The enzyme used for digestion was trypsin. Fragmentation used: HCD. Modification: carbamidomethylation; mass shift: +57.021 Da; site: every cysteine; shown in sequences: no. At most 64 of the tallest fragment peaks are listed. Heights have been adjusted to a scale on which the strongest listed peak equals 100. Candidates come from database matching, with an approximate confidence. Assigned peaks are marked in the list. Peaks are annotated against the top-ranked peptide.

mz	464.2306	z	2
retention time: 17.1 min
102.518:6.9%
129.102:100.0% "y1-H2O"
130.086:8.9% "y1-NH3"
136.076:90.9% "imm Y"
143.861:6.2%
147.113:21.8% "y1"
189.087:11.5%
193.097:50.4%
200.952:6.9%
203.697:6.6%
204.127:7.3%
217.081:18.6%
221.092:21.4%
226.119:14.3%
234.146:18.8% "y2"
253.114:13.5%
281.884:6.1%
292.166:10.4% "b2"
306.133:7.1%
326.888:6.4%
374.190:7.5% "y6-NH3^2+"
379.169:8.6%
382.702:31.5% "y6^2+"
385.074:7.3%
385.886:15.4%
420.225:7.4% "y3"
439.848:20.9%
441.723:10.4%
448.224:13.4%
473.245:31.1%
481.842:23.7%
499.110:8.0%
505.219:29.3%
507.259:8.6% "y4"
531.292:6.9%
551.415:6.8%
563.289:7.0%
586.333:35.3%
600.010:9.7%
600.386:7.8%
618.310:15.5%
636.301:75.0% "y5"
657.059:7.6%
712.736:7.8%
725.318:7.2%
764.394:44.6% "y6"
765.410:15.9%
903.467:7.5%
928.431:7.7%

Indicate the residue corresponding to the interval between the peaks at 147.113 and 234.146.
Gap: 87.033 | Match: serine (S) | Residue mass: 87.032

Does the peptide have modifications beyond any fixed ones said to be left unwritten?
No modification to report.

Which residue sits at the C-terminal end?
Residue: lysine (K).

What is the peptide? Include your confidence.
YKESWSK
Posterior probability: 0.99